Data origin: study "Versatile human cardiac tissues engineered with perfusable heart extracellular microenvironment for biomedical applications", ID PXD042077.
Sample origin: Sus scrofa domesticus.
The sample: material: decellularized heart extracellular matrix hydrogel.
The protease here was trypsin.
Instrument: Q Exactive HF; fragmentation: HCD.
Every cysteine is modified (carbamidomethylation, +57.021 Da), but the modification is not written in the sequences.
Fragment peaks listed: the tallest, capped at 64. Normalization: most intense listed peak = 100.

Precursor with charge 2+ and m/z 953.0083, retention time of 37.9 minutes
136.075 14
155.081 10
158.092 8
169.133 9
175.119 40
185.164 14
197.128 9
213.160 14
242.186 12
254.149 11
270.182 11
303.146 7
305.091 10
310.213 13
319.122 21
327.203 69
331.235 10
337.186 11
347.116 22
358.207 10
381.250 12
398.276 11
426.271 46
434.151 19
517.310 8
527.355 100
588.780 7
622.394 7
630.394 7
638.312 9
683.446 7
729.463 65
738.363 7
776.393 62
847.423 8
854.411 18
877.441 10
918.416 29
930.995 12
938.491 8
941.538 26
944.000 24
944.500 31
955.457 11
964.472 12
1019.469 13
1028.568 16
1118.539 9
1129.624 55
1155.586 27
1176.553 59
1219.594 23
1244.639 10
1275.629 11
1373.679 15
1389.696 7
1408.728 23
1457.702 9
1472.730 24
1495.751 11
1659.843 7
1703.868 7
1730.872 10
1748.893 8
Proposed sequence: VLYREDTSPDVLSLAAR
Posterior probability: 99%
Runners-up: none close
Calculated monoisotopic mass: 1904.0003 Da | Error: +0.9 ppm | Share of listed intensity explained: 46% | Bonds covered: 12 of 16 | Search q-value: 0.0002 | Neutral mass: 1904.002 Da
Annotated peaks: Y immonium (136.08); y1-NH3 (158.09); y1 (175.12); a2 (185.16); b2 (213.16); b3-H2O (358.21); y5 (517.31); b10^2 (588.78); y6 (630.39); b11^2 (638.31); y7 (729.46); b13^2 (738.36); b6 (776.39); b7 (877.44); y9 (941.54); precursor-H2O^2 (944.00); precursor-NH3^2 (944.50); b8 (964.47); y10 (1028.57); y11 (1129.62); b10 (1176.55); y12 (1244.64); b11 (1275.63); y13 (1373.68); b13-H2O (1457.70); b15 (1659.84); b16 (1730.87)
Probable second peptide in the scan: CWSPGVTVTPEM[+15.9949]CPIR (2+, m/z 953.44): b2 (347.12); b3 (434.15); y7 (918.42); y8 (1019.47); y9 (1118.54); y13 (1472.73)